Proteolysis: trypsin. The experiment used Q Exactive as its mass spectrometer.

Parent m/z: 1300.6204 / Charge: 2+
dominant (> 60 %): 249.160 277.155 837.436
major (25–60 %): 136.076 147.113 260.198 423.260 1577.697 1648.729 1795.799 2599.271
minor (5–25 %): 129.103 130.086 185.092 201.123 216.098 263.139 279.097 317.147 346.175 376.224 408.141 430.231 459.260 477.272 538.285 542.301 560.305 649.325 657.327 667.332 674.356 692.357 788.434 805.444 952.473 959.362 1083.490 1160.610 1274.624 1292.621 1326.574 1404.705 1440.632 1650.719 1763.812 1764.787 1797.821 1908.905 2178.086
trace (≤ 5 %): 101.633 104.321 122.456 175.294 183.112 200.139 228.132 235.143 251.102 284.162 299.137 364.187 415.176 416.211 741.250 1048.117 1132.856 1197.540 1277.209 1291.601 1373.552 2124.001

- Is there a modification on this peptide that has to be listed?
  The answer is no.

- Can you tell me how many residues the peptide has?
  A total of 22 residues.

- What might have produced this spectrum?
  IYVTTNIFAHNENMDGLEDYLK
Probability correct: 99%

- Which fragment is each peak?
    129.103 y1-H2O
  130.086 y1-NH3
  136.076 imm. Y
  147.113 y1
  183.112 internal VT-H2O
  200.139 internal NI-CO
  201.123 internal VT
  216.098 internal TN
  228.132 internal NI
  235.143 internal YV-CO
  249.160 a2
  251.102 internal DY-CO
  260.198 y2
  263.139 internal YV
  277.155 b2
  279.097 internal DY
  299.137 internal TTN-H2O
  317.147 internal TTN
  346.175 internal YVT-H2O
  364.187 internal YVT
  376.224 b3
  408.141 internal EDY
  416.211 internal VTTN
  423.260 y3
  430.231 internal TTNI
  459.260 b4-H2O
  477.272 b4
  538.285 y4
  560.305 b5-H2O
  649.325 y5-H2O
  667.332 y5
  674.356 b6-H2O
  692.357 b6
  805.444 b7
  837.436 y7
  952.473 y8
  1083.490 y9
  1160.610 b10
  1197.540 y10
  1291.601 parent-H2O 2+
  1326.574 y11
  1440.632 y12
  1577.697 y13
  1648.729 y14
  1763.812 b15
  1795.799 y15
  1908.905 y16
  2124.001 y18

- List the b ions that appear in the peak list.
  b2, b3, b4, b6, b7, b10 and b15.

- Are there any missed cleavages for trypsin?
  No site was missed.

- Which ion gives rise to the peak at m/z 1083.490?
  The peak at m/z 1083.490 is y9: the last 9 residues (MDGLEDYLK), charge 1+.

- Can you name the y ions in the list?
  y1, y2, y3, y4, y5, y7, y8, y9, y10, y11, y12, y13, y14, y15, y16 and y18.